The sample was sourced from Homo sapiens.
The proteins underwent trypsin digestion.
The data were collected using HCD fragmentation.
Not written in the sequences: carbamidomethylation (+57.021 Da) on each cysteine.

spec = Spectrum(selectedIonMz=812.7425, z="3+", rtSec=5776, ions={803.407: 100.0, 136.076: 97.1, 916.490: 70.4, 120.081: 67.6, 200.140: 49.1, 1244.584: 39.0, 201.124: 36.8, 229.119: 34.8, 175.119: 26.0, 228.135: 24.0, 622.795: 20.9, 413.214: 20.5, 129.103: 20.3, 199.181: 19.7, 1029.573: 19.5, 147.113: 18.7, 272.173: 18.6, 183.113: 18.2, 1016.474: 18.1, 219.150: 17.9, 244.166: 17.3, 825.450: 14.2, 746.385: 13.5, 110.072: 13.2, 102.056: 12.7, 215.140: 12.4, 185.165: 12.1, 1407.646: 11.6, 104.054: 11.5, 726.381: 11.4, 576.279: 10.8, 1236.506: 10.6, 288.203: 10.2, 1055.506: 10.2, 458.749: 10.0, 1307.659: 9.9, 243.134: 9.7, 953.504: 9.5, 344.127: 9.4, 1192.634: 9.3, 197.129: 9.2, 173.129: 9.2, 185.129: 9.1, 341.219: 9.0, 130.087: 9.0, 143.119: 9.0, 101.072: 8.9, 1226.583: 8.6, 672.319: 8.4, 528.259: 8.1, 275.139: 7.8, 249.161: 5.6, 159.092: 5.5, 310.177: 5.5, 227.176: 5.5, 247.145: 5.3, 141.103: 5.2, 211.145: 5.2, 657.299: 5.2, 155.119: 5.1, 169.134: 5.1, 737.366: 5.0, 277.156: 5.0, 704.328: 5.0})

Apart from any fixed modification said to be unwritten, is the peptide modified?
No reportable modification.

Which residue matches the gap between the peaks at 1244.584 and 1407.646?
Peak-to-peak difference 163.062; matches tyrosine (Y), residue mass 163.063.

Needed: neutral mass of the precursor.
Mass (neutral) 2435.206 Da, computed as (m/z − 1.00728) × 3.

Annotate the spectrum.
147.113 y1 +K, 413.214 y3 +HE, 576.279 y4 +Y, 746.385 y6 +GL, 803.407 y7 +G, 916.490 y8 +I, 458.749 y8++, 1029.573 y9 +L, 1192.634 y10 +Y, 1307.659 y11 +D, 229.119 b2 +EV, 1016.474 b9, 1244.584 b11 +LD, 622.795 b11++, 1407.646 b12 +Y, 704.328 b12++, 129.103 y1-H2O, 130.087 y1-NH3, 310.177 b3-H2O, 1226.583 b11-H2O, 102.056 a1, 201.124 a2, 185.129 int(AL), 199.181 int(LI-CO), 227.176 int(LI), 228.135 int(IGG), 249.161 int(YL-CO), 277.156 int(YL), 341.219 int(LIGG), 104.054 imm. M, 110.072 imm. H, 136.076 imm. Y

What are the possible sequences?
EVVNMKEDALDYLIGGLYHEK (prob. 0.99)

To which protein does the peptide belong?
WD repeat-containing protein 89 (WDR89, Q96FK6), residues 265 to 285.

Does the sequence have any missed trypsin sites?
1 missed: after K6.

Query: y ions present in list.
y1, y3, y4, y6, y7, y8, y9, y10 and y11.